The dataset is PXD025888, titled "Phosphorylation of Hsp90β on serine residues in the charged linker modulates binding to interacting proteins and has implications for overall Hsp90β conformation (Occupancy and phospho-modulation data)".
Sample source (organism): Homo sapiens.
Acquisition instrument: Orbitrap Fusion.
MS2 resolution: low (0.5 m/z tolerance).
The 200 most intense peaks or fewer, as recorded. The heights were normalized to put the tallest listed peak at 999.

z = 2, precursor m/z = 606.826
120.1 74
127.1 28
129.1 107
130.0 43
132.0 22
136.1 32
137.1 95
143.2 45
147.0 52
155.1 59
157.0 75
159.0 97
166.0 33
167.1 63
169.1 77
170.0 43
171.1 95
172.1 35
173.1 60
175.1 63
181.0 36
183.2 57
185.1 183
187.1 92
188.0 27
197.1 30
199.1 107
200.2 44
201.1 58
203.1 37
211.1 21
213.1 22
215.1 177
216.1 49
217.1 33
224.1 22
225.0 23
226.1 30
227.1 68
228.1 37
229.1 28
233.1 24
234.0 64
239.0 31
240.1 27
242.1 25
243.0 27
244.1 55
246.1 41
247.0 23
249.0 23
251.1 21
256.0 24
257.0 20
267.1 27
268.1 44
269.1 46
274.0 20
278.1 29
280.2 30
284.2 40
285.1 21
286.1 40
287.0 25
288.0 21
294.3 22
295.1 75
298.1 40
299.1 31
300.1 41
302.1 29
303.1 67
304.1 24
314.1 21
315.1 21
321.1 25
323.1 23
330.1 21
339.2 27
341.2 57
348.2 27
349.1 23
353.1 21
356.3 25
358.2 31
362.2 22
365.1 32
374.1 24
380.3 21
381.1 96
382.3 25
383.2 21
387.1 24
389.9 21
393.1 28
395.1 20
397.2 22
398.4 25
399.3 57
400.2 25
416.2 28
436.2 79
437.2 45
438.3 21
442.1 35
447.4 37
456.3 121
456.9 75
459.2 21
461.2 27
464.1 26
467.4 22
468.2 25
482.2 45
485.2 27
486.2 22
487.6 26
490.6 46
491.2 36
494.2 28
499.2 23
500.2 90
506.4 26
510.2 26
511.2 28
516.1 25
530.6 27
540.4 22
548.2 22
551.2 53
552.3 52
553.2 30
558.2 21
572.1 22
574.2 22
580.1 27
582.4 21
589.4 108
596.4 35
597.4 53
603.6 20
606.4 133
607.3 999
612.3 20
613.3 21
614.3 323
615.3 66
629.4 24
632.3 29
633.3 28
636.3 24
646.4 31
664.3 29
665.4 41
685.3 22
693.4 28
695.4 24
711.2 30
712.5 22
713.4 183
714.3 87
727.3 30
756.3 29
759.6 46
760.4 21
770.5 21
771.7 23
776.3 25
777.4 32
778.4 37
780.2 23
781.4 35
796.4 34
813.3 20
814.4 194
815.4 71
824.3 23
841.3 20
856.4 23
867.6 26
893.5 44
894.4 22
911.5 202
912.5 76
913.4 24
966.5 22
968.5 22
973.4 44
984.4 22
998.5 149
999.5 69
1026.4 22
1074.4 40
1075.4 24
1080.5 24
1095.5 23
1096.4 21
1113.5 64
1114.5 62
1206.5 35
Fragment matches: y1-H2O (167.1), y1 (185.1), a2 (187.1), b2-H2O (197.1), b2 (215.1), a3 (274.0), y2-H2O (280.2), b3-H2O (284.2), y2 (298.1), b3 (302.1), b4-H2O (381.1), y3 (399.3), y8++ (456.3), y4 or b5 (500.2), y5 (614.3), y5 M+1 (615.3), a7 (685.3), y6 (713.4), y6 M+1 (714.3), y7 (814.4), y7 M+1 (815.4), y8-H2O (893.5), y8 (911.5), y8 M+1 (912.5), y9 (998.5), y9 M+1 (999.5), y10 (1113.5)
Call: VDSPTVNTTLR(+10)
Match probability: 99%
Could also be: -
Molecular formula: C44[13C]6H87N11[15N]4O19; Monoisotopic mass: 1211.6385 Da; Explained intensity: 27%; Species: Homo sapiens